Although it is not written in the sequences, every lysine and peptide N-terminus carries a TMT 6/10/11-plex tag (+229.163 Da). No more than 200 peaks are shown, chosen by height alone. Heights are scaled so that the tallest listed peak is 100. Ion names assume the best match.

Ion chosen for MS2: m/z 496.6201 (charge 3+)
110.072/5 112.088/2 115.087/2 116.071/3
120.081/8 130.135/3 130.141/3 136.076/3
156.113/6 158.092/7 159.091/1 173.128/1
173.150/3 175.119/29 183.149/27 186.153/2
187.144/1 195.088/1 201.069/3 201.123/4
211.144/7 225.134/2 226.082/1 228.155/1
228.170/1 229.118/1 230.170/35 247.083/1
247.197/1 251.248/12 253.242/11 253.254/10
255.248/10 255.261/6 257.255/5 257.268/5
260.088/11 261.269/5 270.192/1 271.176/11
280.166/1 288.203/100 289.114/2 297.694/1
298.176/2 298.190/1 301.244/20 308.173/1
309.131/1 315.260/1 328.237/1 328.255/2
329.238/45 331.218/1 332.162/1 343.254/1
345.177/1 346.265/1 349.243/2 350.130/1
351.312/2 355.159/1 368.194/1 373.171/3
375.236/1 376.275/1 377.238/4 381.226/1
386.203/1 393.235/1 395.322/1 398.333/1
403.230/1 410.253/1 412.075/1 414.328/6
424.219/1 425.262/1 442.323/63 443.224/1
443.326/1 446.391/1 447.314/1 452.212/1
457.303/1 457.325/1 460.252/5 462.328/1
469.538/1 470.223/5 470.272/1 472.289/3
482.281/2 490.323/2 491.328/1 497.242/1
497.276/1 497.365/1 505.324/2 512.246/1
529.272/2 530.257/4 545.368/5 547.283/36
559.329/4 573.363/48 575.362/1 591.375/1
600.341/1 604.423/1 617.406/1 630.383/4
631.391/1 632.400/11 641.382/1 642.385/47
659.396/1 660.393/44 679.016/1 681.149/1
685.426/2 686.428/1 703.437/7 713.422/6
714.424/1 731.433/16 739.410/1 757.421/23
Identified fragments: y1 (175.119), y2 (288.203), y3 (403.230), y4 (460.252), y5 (547.283), y7 (757.421), b1 (329.238), b2 (442.323), b3 (573.363), b4 (660.393), b5 (731.433), y1-NH3 (158.092), y2-H2O (270.192), y2-NH3 (271.176), y3-NH3 (386.203), y4-NH3 (443.224), y5-H2O (529.272), y5-NH3 (530.257), y7-H2O (739.410), b4-H2O (642.385), b5-H2O (713.422), a1 (301.244), a2 (414.328), a3 (545.368), a4 (632.400), a5 (703.437), int LS-CO (173.128), int PL-CO (183.149), int LS (201.123), int PL (211.144), int DL (229.118), int SGD (260.088), int PLS-H2O (280.166), int PLS (298.176), int LMS (332.162), int LSGD (373.171), int PLSGD (470.223), immonium R-NH3 (112.088), intact tag (230.170), reporter (130.135), reporter (130.141), b2 isotope (443.326), b5-H2O isotope (714.424)
Top candidate: VLMSAPLSGDLR, very strong, 99%
Chemical formula: C62[13C]4H115N16[15N]O19S; Calculated mass: 1486.8380 Da; Precursor mass error: +0.3 ppm; Explained intensity: 78%; Bonds covered: 10 of 11; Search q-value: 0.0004; Order not shown by the fragments: P6-L7

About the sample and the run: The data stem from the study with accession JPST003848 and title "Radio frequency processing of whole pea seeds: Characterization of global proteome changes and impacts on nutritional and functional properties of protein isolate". The origin of the sample is Lathyrus oleraceus subsp. oleraceus. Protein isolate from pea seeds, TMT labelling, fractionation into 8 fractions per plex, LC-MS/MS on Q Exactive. For digestion, trypsin was used. Instrument for these spectra: Q Exactive.